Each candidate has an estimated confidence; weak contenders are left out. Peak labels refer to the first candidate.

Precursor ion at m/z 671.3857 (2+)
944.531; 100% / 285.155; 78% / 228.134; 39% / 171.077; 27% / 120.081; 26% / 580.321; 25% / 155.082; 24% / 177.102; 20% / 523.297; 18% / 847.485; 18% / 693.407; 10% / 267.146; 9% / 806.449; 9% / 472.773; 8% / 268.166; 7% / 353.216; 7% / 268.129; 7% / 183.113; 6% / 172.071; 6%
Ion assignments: 523.297 = y5, 580.321 = y6 +G, 693.407 = y7 +I, 847.485 = y9 +GP, 944.531 = y10 +P, 472.773 = y10 2+, 228.134 = b2 +LN, 285.155 = b3 +G, 267.146 = b3-H2O, 268.129 = b3-NH3, 155.082 = int. PG, 172.071 = int. NG, 268.166 = int. GLP
Best candidate: LNGLPGPIGPPGPR
Estimated confidence: 99%
PTMs: none
Calculated monoisotopic mass: 1340.7565 Da
Intensity explained: 79%
Cleavages seen: 7 of 13
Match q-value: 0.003
Protein: Collagen alpha-1(I) chain (COL1A1, P02452)
Location: 1155-1168
Organism: Homo sapiens

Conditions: The origin of the sample is Homo sapiens. Sample conditions: material: skin, forearm (sun-exposed); extract: insoluble ECM fraction (CNBr digest). Digested with trypsin. The spectra were recorded on LTQ Orbitrap Velos.